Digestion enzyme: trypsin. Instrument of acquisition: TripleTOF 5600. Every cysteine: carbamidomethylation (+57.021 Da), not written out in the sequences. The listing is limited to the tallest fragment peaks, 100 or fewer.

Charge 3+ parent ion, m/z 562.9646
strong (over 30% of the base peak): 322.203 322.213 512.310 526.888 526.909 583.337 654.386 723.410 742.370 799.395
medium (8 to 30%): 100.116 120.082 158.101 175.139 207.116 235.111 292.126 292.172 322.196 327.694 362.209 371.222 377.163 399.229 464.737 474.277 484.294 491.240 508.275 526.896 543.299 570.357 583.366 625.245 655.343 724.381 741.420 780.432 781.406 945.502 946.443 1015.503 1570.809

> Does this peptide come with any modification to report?
Yes, this peptide carries dimethylation on the N-terminus and dimethylation on K16.

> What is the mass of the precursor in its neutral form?
1685.872 Da = 3 × (m/z − 1.00728).

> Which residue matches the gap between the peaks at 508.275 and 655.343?
The two peaks differ by 147.068; this matches phenylalanine (F), residue mass 147.068.

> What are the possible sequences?
1. [Dimethyl]-VAEAIAASFGSFADFK[Dimethyl] (prob. 90%)

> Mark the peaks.
mz,ion
120.082,imm. F
292.126,internal SFG
322.213,y2
399.229,b4
464.737,y8-H2O++
491.240,y4-NH3
508.275,y4
512.310,b5
583.337,b6
654.386,b7
655.343,y5
723.410,b8-H2O
741.420,b8
742.370,y6
799.395,y7
945.502,b10
1015.503,y9-H2O

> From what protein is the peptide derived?
Superoxide dismutase [Fe] (sodB, P0AGD5), residues 93 to 108.